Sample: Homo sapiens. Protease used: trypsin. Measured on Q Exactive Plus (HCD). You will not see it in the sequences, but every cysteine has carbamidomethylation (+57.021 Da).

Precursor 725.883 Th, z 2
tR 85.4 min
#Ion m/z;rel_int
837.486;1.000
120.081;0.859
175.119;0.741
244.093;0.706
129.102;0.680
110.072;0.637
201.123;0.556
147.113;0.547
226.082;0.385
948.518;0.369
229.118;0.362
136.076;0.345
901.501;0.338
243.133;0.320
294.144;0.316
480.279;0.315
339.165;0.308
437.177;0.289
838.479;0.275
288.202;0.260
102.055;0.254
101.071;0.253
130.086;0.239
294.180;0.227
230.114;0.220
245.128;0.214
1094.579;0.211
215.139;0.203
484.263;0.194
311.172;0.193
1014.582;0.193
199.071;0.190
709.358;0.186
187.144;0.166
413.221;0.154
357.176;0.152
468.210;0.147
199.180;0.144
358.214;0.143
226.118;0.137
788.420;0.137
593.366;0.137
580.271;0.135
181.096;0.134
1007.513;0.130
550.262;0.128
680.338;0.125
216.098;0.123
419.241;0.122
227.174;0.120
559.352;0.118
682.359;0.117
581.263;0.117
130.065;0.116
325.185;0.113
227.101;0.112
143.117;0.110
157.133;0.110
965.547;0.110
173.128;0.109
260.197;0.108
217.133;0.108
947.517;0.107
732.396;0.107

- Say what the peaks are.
  y1 147.113
y2 294.180
y4 480.279
y5 593.366
y7 837.486
y7++ 419.241
y8 965.547
y9 1094.579
b2 244.093
b3 357.176
y1-H2O 129.102
y1-NH3 130.086
y8-NH3 948.518
b2-H2O 226.082
b3-H2O 339.165
b4-H2O 468.210
a1 102.055
a2 216.098
internal PFL 358.214
Imm-Q 101.071
Imm-F 120.081

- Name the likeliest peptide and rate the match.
    ENLEQPFLSVFK (0.99)

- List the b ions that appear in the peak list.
  b2 and b3.

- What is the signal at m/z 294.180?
  Ion: y2. m/z: 294.180. Corresponds to the last 2 residues (FK), charge 1+.